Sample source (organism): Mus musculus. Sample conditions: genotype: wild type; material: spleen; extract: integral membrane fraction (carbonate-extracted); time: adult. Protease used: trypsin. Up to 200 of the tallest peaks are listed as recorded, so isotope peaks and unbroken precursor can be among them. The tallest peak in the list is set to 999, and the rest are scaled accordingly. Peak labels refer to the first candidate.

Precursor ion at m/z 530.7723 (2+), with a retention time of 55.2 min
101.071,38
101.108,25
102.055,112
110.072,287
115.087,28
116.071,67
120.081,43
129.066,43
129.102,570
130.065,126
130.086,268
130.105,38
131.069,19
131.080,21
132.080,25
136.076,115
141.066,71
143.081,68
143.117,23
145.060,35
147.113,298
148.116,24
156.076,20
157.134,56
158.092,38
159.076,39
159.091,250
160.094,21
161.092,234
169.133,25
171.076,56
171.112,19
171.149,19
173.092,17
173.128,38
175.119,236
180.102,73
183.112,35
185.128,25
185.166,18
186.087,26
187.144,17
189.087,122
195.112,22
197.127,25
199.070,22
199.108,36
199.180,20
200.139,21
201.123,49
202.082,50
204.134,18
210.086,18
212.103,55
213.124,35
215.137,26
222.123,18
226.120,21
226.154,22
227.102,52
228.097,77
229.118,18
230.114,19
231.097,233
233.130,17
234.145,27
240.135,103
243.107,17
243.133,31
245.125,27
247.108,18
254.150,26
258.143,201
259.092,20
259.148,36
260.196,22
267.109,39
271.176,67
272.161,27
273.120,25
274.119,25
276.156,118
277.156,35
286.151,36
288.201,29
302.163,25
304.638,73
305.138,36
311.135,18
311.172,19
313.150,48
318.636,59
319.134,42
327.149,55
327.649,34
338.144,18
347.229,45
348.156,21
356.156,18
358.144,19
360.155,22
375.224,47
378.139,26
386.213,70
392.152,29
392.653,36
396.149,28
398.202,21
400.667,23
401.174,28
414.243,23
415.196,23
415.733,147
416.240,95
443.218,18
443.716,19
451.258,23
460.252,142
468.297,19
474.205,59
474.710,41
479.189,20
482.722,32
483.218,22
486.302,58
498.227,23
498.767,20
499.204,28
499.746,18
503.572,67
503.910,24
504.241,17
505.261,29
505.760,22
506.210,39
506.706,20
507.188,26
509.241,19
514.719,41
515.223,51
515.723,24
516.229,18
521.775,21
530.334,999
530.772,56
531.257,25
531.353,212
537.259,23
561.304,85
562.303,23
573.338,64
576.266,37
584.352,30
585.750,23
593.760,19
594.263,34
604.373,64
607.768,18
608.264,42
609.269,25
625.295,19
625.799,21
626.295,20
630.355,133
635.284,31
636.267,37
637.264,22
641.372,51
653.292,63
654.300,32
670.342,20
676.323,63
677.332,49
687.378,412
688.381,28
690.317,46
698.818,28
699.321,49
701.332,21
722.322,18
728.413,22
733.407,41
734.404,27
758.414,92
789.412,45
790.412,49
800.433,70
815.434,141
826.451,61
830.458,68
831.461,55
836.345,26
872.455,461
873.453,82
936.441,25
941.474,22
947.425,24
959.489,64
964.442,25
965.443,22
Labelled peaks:
* 175.119 = y(1) +R
* 288.201 = y(2) +L
* 460.252 = y(4) +GS(fo)
* 573.338 = y(5) +L
* 630.355 = y(6) +G
* 687.378 = y(7) +G
* 758.414 = y(8) +A
* 815.434 = y(9) +G
* 872.455 = y(10) +G
* 959.489 = y(11) +S
* 189.087 = b(2) +TS
* 158.092 = y(1)-NH3
* 271.176 = y(2)-NH3
* 941.474 = y(11)-H2O
* 171.076 = b(2)-H2O
* 228.097 = b(3)-H2O
* 356.156 = b(5)-H2O
* 161.092 = a(2)
* 530.772 = parent++
* 186.087 = internal-GGA
* 202.082 = internal-SGG
* 243.107 = internal-GGAG
* 273.120 = internal-SGGA
* 688.381 = y(7) isotope
* 873.453 = y(10) isotope
Top hit: TSGGAGGLGS(fo)LR
ID confidence: 90%
Modified residues: formylation on S10
Formula: C42H73N15O17
Matched intensity: 22%
Backbone bonds with an ion: 10 of 11
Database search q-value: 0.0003
Source protein: Desmin (Des, P31001)
Stretches of unproven order: G9-S10